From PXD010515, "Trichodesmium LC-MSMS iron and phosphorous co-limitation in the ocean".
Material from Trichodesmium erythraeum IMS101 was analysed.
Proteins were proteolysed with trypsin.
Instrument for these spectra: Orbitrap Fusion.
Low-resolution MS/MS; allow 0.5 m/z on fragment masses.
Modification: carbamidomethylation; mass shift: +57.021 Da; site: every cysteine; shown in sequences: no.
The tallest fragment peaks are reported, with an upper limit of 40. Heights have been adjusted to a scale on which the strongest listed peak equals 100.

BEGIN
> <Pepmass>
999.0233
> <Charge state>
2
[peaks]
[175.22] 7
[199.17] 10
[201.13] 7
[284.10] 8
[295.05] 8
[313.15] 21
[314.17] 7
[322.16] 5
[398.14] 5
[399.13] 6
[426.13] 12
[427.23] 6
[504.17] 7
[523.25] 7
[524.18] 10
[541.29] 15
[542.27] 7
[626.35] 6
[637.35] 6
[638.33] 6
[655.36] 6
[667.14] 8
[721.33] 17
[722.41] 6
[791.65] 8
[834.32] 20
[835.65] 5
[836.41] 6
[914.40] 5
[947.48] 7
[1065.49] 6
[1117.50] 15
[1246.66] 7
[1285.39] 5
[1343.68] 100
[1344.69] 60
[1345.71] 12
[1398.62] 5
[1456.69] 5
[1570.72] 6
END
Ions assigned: {"y1 +R": 175.22, "y4 +VTE": 504.17, "y6 +GC": 721.33, "y7 +L": 834.32, "y8 +I": 947.48, "y10 +GL": 1117.50, "y11 +E": 1246.66, "y12 +P": 1343.68, "y13 +L": 1456.69, "y14 +N": 1570.72, "y15^2 +T": 836.41, "b4": 427.23, "b5 +N": 541.29, "b5-H2O": 523.25, "b5-NH3": 524.18, "b6-NH3": 637.35, "a2": 201.13, "a4": 399.13, "a6": 626.35, "y6 isotope": 722.41, "y12 isotope": 1344.69}
Candidate: DLPTNLPEGLILGCVTER [confident]
PTMs: only the fixed ones | Elemental formula: C86H145N23O29S | Explained intensity: 68% | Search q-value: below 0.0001 | Source protein: Porphobilinogen deaminase (hemC, Q10VY0) | Species: Trichodesmium erythraeum | Stretches of unproven order: D1-P3, G9-L10, G13-C14, V15-E17